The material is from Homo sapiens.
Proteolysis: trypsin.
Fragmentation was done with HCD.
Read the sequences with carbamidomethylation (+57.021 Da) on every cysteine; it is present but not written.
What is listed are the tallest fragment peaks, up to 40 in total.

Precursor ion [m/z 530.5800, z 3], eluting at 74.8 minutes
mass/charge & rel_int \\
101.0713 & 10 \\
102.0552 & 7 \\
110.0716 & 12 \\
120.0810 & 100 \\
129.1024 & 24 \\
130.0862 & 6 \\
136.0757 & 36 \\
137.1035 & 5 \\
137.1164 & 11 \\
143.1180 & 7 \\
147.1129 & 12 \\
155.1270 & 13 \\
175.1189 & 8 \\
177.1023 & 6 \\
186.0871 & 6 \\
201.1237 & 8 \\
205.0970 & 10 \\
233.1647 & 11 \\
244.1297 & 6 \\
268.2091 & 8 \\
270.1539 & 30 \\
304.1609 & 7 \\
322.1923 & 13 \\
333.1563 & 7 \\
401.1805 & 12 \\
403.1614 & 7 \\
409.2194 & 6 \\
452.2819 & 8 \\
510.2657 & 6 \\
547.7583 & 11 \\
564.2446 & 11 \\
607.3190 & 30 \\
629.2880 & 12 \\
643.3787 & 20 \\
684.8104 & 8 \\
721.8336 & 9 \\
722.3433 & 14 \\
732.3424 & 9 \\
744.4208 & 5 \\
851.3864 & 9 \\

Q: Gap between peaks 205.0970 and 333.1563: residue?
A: The gap is 128.0593, which matches glutamine (Q), residue mass 128.0586.

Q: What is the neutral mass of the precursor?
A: Applying (m/z − 1.00728) × 3 yields 1588.718 Da.

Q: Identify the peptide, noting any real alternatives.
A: FGQYN[Deamidated]KEDPTSFR
Confidence in the match: 99%

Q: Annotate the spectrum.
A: {"101.0713": "Imm-Q", "102.0552": "Imm-E", "120.0810": "Imm-F", "136.0757": "Imm-Y", "175.1189": "y1", "177.1023": "a2", "186.0871": "GQ internal", "205.0970": "b2", "244.1297": "N[Deamidated]K internal", "304.1609": "y5^2", "322.1923": "y2", "333.1563": "b3", "409.2194": "y3", "510.2657": "y4", "547.7583": "y9^2", "607.3190": "y5", "629.2880": "y10^2", "684.8104": "y11-NH3^2", "721.8336": "y12^2", "722.3433": "y6", "851.3864": "y7"}

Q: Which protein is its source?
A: Protein transport protein Sec23B (SEC23B, Q15437), residues 559 to 571.

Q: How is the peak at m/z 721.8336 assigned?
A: The annotation at m/z 721.8336 is y12^2, which stands for the last 12 residues (GQYNKEDPTSFR), charge 2+.